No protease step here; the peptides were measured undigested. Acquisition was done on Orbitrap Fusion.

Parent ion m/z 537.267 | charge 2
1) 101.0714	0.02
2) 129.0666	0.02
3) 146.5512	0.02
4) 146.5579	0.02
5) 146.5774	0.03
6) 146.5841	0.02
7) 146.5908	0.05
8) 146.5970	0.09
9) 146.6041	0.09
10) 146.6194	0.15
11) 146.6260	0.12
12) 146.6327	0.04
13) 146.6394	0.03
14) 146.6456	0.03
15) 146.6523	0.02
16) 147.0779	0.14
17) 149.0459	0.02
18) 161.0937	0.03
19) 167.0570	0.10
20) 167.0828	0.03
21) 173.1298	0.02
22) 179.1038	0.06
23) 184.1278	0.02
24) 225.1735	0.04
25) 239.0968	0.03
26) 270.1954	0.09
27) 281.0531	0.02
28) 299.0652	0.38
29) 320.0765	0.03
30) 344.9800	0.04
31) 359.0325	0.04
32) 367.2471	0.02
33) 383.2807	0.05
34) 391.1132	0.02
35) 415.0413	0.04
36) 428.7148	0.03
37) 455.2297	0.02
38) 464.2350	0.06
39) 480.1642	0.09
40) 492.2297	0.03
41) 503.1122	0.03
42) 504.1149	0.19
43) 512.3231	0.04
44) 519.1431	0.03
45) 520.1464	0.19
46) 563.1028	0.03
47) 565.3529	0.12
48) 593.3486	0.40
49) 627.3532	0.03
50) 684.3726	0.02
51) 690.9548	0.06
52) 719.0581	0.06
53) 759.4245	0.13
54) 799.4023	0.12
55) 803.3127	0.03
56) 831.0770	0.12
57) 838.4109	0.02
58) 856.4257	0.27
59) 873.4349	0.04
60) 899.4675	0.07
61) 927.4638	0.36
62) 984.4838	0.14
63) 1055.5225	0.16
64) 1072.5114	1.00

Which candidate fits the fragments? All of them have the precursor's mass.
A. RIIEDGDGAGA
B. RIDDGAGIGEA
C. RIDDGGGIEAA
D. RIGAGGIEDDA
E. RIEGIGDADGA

RIIEDGDGAGA, labeled A. Compare the matched b and y ions: 12 for A, 2 for B, 3 for C, 2 for D and 5 for E.

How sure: 0.99
Peaks accounted for:
m/z 927.46: b9+
m/z 856.43: b8+
m/z 147.08: y2+
m/z 984.48: b10+
m/z 799.40: b7+
m/z 270.20: b2+
m/z 899.47: a9+
m/z 464.24: b9++
m/z 383.28: b3+
m/z 512.32: b4+
m/z 627.35: b5+
m/z 428.71: b8++
m/z 684.37: b6+
m/z 838.41: b8-H2O+
m/z 129.07: y2-H2O+
m/z 455.23: b9-H2O++